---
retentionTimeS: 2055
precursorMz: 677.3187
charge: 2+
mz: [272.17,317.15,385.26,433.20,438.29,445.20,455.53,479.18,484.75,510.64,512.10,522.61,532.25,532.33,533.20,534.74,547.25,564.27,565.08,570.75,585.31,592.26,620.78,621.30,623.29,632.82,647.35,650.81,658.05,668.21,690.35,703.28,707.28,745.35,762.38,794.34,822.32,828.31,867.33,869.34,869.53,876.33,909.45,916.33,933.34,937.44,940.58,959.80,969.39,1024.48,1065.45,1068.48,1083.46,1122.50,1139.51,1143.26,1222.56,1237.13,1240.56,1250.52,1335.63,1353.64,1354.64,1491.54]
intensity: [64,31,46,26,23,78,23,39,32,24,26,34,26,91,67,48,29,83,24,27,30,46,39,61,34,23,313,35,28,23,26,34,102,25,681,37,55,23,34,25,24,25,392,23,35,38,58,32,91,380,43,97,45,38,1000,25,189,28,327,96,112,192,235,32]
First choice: ITDDFDDFLPR
Estimated confidence: secure, 99%
Modified residues: none
Formula: C61H88N14O21
Theoretical neutral mass: 1352.6248 Da
Neutral mass: 1352.623 Da
Order not shown by the fragments: P10-R11
What each peak is: {"y2": 272.17, "y3": 385.26, "b4": 445.20, "int TDDF": 479.18, "y4": 532.33, "a5": 564.27, "b5": 592.26, "y10^2": 620.78, "y5": 647.35, "b6": 707.28, "y6-NH3": 745.35, "y6": 762.38, "b7": 822.32, "y7": 909.45, "b8": 969.39, "y8": 1024.48, "y9-NH3": 1122.50, "y9": 1139.51, "y10-H2O": 1222.56, "y10": 1240.56, "precursor": 1353.64, "precursor+i": 1354.64}

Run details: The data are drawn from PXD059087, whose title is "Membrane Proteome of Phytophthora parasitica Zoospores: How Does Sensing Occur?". Sample: Phytophthora nicotianae. Flagella and cell bodies separated, membrane proteins enriched (Mem-PER kit), SDS-PAGE gel bands trypsin-digested, C18 desalted; nanoElute C18 Aurora column, timsTOF Pro, positive DDA-PASEF, PEAKS label-free quantification. Conditions of this sample: material: zoospore flagella membrane fraction; time: zoospore stage; medium: V8 liquid medium, then 2% water agar for 7 days, zoospores released in water; extract: membrane-enriched (Mem-PER), SDS-PAGE gel band in-gel tryptic digest. Enzyme used for proteolysis: trypsin. Instrument for these spectra: timsTOF Pro.